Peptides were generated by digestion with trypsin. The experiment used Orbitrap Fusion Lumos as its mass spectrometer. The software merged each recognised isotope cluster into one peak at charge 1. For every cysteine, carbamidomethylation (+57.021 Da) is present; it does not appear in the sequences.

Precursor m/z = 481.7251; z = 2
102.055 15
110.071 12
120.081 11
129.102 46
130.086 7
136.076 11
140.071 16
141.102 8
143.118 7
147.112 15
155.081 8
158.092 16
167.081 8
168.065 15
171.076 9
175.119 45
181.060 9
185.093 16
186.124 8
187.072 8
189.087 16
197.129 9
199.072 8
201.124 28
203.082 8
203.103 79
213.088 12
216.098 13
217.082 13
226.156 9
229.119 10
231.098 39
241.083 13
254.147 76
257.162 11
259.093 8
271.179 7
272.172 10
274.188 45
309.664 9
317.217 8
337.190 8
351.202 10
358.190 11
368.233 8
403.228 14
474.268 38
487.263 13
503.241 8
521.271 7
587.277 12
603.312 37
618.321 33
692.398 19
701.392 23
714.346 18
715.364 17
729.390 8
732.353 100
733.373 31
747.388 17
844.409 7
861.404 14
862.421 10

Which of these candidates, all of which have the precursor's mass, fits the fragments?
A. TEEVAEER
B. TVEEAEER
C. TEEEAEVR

TEEEAEVR, option C.

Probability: 99%
Interpreted peaks: y1 at 175.119; y2 at 274.188; y3 at 403.228; y4 at 474.268; y5 at 603.312; y6 at 732.353; y7 at 861.404; b2 at 231.098; y1-NH3 at 158.092; y2-NH3 at 257.162; y6-H2O at 714.346; b2-H2O at 213.088; a2 at 203.103; imm. E at 102.055